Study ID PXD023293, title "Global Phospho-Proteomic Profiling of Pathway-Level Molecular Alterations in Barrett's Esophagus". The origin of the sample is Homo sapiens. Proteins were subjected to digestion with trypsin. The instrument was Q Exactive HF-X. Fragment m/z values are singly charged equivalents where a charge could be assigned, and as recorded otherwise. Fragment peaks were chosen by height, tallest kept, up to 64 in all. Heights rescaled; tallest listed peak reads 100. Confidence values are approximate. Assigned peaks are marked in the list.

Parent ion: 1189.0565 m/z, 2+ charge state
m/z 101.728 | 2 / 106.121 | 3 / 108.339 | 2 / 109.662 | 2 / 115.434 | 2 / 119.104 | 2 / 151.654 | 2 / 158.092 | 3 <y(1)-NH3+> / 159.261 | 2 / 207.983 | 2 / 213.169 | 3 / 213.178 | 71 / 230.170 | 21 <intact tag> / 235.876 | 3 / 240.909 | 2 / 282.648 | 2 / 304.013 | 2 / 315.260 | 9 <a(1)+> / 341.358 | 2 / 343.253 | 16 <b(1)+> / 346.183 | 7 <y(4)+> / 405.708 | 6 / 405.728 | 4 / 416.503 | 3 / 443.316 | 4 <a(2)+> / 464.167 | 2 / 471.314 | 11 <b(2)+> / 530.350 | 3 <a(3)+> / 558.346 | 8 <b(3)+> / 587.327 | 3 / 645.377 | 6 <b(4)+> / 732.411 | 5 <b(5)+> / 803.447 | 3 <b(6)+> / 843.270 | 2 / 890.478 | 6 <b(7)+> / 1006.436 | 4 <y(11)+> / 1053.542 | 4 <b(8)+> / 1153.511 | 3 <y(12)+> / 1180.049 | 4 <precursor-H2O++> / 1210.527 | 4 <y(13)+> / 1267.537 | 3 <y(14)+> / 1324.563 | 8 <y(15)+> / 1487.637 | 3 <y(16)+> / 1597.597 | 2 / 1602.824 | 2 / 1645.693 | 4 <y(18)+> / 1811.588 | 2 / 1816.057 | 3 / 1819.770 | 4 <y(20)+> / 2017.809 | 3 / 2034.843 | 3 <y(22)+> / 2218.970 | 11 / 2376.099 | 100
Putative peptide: (+229.16)-LQSSSASYGGGFGGGSC(+57.02)Q(+0.98)LGGGR (0.35)